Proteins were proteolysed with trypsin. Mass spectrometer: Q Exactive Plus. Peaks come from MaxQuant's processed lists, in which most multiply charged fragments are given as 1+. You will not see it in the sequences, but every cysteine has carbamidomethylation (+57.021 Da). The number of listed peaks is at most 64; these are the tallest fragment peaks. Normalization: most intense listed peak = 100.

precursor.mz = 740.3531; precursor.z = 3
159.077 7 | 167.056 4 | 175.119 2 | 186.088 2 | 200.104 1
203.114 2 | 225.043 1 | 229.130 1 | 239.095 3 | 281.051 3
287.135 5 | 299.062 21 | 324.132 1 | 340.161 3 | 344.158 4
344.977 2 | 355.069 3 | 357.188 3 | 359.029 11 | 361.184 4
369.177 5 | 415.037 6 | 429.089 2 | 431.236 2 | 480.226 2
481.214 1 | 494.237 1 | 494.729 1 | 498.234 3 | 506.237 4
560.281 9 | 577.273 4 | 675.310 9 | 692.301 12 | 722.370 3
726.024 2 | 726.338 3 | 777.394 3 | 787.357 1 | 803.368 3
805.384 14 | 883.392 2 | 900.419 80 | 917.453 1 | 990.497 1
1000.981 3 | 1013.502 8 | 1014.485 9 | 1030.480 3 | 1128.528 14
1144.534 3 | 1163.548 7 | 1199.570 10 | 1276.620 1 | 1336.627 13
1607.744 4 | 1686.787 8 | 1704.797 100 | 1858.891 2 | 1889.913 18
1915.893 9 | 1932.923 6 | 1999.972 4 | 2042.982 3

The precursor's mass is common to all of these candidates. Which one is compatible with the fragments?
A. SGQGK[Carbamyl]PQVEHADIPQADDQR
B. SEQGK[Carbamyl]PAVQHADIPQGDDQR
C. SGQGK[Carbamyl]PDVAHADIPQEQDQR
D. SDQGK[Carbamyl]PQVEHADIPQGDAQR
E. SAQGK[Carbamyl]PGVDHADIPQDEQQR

The answer is E. Counting the matched b and y ions gives 4 for A, 3 for B, 9 for C, 2 for D and 17 for E.

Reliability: good, 90%
Assignments: y1 (175.119); y3 (431.236); y4 (560.281); y5 (675.310); y6 (803.368); y7 (900.419); y8 (1013.502); y9 (1128.528); y10 (1199.570); y11 (1336.627); y12 2+ (726.338); y14 (1607.744); y15 (1704.797); y17 (1932.923); b2 (159.077); b3 (287.135); b4 (344.158); y7-NH3 (883.392); y15-H2O (1686.787); y17-NH3 (1915.893); y18-H2O (2042.982); b5-NH3 (498.234); QG internal (186.088); AQ internal (200.104); GK[Carbamyl] internal (229.130); DHA internal (324.132); QGK[Carbamyl] internal (357.188); PGVD internal (369.177); PGVDH internal (506.237); PGVDHA internal (577.273)